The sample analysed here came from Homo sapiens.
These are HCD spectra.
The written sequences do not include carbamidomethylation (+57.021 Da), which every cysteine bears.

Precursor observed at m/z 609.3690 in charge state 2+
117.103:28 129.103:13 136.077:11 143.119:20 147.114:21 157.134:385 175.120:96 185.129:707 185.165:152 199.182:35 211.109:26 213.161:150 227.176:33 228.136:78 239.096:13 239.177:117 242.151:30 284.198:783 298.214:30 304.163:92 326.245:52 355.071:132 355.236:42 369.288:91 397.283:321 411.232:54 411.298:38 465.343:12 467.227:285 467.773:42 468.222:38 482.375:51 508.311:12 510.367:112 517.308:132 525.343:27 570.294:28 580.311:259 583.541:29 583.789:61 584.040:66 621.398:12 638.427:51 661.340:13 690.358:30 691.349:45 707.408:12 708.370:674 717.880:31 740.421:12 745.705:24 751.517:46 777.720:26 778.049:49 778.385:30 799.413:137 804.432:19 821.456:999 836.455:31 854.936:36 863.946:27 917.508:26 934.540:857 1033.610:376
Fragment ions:
y1 +R 175.120
y2 +E 304.163
y3 +Y 467.227
y4 +L 580.311
y5 +Q 708.370
y6 +L 821.456
y6++ 411.232
y7 +I 934.540
y7++ 467.773
y8 +V 1033.610
y8++ 517.308
b2 +AL 185.129
b3 +V 284.198
b4 +I 397.283
b5 +L 510.367
b6 +Q 638.427
b7 +L 751.517
y5-H2O 690.358
y5-NH3 691.349
y6-NH3 804.432
y7-NH3 917.508
b6-NH3 621.398
a2 157.134
a4 369.288
a5 482.375
internal LV-CO 185.165
internal IL-CO 199.182
internal LV 213.161
internal IL 227.176
internal LQ 242.151
internal LVI 326.245
internal ILQ 355.236
Y immonium 136.077
Potential peptides:
* ALVILQLYER - 99%
Modifications: none; Chemical formula: C57H96N14O15; Calculated mass: 1216.7180 Da; Precursor mass error: +4.5 ppm; Explained intensity: 85%; Bonds covered: 8 of 9; Residues whose order the peaks leave open: A1-L2